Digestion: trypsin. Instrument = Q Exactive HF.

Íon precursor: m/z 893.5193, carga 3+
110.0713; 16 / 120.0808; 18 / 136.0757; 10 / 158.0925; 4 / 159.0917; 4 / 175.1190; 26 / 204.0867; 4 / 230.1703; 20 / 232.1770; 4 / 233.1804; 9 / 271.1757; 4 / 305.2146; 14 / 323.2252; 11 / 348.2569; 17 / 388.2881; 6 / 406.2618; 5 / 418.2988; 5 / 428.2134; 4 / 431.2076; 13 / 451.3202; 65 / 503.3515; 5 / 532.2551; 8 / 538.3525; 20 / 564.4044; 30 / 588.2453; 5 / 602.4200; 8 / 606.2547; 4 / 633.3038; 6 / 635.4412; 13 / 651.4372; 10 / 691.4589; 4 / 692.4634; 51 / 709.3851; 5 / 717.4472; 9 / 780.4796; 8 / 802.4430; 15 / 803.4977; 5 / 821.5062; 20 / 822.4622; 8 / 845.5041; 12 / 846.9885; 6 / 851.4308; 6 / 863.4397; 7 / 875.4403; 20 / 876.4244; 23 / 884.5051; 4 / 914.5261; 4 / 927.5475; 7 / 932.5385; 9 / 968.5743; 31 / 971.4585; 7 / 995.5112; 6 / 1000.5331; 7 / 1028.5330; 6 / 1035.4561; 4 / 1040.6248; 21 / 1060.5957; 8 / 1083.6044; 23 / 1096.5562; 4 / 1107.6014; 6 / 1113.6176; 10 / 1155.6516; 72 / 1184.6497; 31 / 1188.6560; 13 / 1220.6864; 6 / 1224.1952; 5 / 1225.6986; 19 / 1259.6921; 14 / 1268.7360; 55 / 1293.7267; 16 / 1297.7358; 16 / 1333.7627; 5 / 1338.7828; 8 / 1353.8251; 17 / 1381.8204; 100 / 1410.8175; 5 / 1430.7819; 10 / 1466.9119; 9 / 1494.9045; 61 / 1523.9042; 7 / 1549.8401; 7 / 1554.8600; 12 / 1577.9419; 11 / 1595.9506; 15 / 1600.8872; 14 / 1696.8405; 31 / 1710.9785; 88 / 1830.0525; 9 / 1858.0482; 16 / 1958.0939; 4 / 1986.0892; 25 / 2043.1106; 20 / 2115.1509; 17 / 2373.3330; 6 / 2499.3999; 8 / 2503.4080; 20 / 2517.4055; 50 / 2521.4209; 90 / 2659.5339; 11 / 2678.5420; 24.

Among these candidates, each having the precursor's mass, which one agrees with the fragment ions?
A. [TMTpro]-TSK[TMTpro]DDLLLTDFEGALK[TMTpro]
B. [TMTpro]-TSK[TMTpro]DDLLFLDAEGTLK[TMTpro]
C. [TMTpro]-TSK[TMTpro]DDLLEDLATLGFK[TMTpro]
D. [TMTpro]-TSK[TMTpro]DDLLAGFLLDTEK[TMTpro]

[TMTpro]-TSK[TMTpro]DDLLLTDFEGALK[TMTpro], choice A. b and y ion matches: 21 for A, 12 for B, 9 for C and 9 for D.

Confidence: secure
Assignments: [(120.0808, "imm. F"), (305.2146, "tag ion"), (406.2618, "b1"), (451.3202, "y1"), (564.4044, "y2"), (635.4412, "y3"), (692.4634, "y4"), (803.4977, "y5-H2O"), (821.5062, "y5"), (846.9885, "b10-H2O++"), (968.5743, "y6"), (1040.6248, "b4"), (1083.6044, "y7"), (1155.6516, "b5"), (1184.6497, "y8"), (1268.7360, "b6"), (1297.7358, "y9"), (1353.8251, "a7"), (1381.8204, "b7"), (1410.8175, "y10"), (1466.9119, "a8"), (1494.9045, "b8"), (1523.9042, "y11"), (1577.9419, "b9-H2O"), (1595.9506, "b9"), (1710.9785, "b10"), (1830.0525, "a11"), (1858.0482, "b11"), (2115.1509, "b14"), (2678.5420, "parent")]